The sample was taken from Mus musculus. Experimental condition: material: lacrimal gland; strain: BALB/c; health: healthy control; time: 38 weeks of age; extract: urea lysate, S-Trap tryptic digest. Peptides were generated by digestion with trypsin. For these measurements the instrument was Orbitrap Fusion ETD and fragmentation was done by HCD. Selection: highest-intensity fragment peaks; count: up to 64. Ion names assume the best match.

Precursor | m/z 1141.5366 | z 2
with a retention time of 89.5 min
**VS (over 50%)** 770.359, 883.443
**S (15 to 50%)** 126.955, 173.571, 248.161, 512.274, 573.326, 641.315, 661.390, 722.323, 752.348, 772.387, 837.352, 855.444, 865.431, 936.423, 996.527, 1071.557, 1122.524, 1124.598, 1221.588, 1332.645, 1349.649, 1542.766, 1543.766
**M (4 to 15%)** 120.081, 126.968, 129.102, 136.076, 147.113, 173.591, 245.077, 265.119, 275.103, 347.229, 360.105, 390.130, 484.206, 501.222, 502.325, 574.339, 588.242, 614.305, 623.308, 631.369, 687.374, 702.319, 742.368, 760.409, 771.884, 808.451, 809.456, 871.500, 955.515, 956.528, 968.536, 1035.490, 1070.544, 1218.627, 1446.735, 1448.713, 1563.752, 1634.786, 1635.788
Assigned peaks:
- 1122.524: y10
- 573.326: y5
- 722.323: y6
- 1221.588: y11
- 1542.766: b15-H2O
- 936.423: y8
- 837.352: y7
- 248.161: y2
- 1349.649: y12
- 1563.752: y14
- 1635.788: y15 M+1
- 484.206: b5-NH3
- 1035.490: y9
- 147.113: y1
- 129.102: y1-H2O
- 120.081: imm F
- 1634.786: y15
- 1448.713: y13
- 702.319: b7-NH3
Rank 1: GLTDNFADVQVSVVDC[+45.9877]PDLTK (prob. 0.99)
Modified residues: methylthio (MMTS) blocking on C16
Molecular formula: C97H156N24O35S2
Precursor mass error: -0.9 ppm
Intensity explained: 27%
Backbone bonds with an ion: 13 of 20
Organism: Mus musculus